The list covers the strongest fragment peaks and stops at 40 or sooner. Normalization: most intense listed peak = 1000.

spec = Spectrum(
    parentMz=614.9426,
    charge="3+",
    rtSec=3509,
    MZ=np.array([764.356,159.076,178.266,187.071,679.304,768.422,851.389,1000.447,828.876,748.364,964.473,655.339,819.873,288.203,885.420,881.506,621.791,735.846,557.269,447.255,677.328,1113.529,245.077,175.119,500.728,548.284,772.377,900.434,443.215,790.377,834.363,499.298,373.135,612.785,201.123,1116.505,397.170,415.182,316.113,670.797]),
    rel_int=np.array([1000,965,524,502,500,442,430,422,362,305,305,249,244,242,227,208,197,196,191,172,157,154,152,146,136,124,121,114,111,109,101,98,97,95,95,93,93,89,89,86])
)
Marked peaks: 175.12 (y(1)+ +R) | 288.20 (y(2)+ +L) | 548.28 (y(4)+ +ME) | 677.33 (y(5)+ +E) | 748.36 (y(6)+ +A) | 885.42 (y(7)+ +H) | 443.22 (y(7)++) | 1000.45 (y(8)+ +D) | 500.73 (y(8)++) | 1113.53 (y(9)+ +I) | 557.27 (y(9)++) | 621.79 (y(10)++ +E) | 679.30 (y(11)++ +D) | 735.85 (y(12)++ +L) | 764.36 (y(13)++ +G) | 828.88 (y(14)++ +E) | 187.07 (b(2)+ +DA) | 316.11 (b(3)+ +E) | 373.14 (b(4)+ +G) | 612.79 (y(10)-H2O++) | 670.80 (y(11)-NH3++) | 819.87 (y(14)-H2O++) | 159.08 (a(2)+) | 245.08 (internal DE) | 415.18 (internal EGLD)
Ranking:
  DAEGLDEIDHAEMELR - confident
Mods: none
Molecular formula: C75H119N21O31S
Explained intensity: 68%
Bond coverage: 13 of 15
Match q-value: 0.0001
Precursor neutral mass: 1841.806 Da
Residues the ladder does not order: D1-A2, M13-E14
Likely co-fragmented peptide: DLKPSNLLINTTC[+57.0215]DLK (3+, m/z 615.66): 655.34 (b(6)+) | 768.42 (b(7)+) | 851.39 (y(7)+) | 881.51 (b(8)+) | 964.47 (y(8)+)

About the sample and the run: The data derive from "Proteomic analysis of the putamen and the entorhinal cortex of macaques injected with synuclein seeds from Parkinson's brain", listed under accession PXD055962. Sample conditions: organism: Papio (baboon). Digestion was done with trypsin. Instrument and fragmentation method: Orbitrap Fusion Lumos, HCD.